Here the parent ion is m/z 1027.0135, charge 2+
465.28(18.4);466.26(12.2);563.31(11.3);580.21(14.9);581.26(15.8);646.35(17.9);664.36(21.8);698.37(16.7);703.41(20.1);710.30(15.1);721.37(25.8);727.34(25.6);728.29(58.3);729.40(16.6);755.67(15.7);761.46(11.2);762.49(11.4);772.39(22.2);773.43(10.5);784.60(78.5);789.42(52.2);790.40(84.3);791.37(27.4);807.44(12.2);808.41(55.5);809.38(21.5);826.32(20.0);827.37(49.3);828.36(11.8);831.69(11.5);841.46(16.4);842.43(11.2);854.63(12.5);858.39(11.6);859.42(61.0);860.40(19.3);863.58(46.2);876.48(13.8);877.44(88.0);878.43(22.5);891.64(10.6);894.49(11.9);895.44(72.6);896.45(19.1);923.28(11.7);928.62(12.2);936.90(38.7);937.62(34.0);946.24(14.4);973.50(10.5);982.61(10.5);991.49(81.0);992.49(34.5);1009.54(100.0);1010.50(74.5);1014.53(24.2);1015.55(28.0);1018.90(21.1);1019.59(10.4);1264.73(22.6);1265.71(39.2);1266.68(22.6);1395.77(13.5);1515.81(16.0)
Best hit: SQRKC[Carbamidomethyl]EPKGPLINSEFY (prob. 90%)
Mods: carbamidomethylation on C5
Molecular formula: C90H141N25O28S
Calculated monoisotopic mass: 2052.0099 Da
Precursor mass error: +1.3 ppm
Bond coverage: 4 of 16
Peak identities:
789.42,b6
1014.53,b8
1264.73,y11
772.39,y6 or b6-NH3
841.46,y14(2+)
858.39,a7
761.46,a6
982.61,y8

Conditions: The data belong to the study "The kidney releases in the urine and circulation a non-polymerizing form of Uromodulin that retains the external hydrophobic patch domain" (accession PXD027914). The sample material stems from Homo sapiens. Sample details: method: Orbitrap Fusion Lumos, chymotrypsin digest, CID. Protease: chymotrypsin. Spectra were acquired by CID fragmentation. Fragment masses are of low resolution, good to about 0.5 m/z.